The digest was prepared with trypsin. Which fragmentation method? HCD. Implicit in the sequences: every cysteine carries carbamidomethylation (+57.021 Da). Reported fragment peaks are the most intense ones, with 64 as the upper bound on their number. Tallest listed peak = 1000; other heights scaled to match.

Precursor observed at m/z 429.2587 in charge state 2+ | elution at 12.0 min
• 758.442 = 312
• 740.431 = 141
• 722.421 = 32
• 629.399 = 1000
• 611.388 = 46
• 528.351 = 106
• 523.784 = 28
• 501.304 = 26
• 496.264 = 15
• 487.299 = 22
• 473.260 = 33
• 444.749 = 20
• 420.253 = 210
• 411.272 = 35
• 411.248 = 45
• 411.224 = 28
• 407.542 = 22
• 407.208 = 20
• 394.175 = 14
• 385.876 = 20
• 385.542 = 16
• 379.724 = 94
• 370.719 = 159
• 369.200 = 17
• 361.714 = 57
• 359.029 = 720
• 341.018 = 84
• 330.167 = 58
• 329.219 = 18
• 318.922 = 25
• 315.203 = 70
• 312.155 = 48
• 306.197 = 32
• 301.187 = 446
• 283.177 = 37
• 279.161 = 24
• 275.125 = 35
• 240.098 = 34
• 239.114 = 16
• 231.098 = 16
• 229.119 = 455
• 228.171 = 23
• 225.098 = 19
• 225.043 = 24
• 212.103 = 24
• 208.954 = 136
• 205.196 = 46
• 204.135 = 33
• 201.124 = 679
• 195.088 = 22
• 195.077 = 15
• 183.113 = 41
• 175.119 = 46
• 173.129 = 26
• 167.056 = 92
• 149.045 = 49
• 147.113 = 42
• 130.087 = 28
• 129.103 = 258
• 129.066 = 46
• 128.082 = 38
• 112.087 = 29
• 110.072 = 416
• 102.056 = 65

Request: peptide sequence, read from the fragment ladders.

Precursor neutral mass is 856.503 Da (m/z 429.2587, charge state 2+).

y ladder, starting at 19.018 for water plus a proton, read from the C-terminus:
y1 147.113: +128.095 = K
y2 204.135: +57.022 = G
y3 301.187: +97.052 = P
y5 528.351: +227.164 = tentatively K + V, order unknown
y6 629.399: +101.048 = T
y7 758.442: +129.043 = E
From the final y ion to the whole peptide (MH+): 99.07 = V

For the b series, read from the N-terminus and start from a proton (1.007):
b2 229.119: +228.112 = tentatively D + L/I, or E + V, or M + P, order unknown
b3 330.167: +101.048 = T

Partial sequence: VET{227.164}PGK.

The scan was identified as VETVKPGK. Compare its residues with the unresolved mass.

The gap of 227.164 is VK, calculated 227.163.
The whole peptide comes to 856.502 Da, against 856.503 measured.

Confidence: very strong
Annotation: 102.056 -> imm. E; 129.103 -> y1-H2O; 130.087 -> y1-NH3; 147.113 -> y1; 201.124 -> a2; 204.135 -> y2; 228.171 -> internal-VK; 229.119 -> b2; 231.098 -> internal-ET; 283.177 -> y3-H2O; 301.187 -> y3; 306.197 -> y6-H2O^2; 312.155 -> b3-H2O; 315.203 -> y6^2; 329.219 -> internal-TVK; 330.167 -> b3; 370.719 -> y7-H2O^2; 379.724 -> y7^2; 411.224 -> b4-H2O; 411.272 -> y4-H2O; 420.253 -> precursor-H2O^2; 528.351 -> y5; 611.388 -> y6-H2O; 629.399 -> y6; 740.431 -> y7-H2O; 758.442 -> y7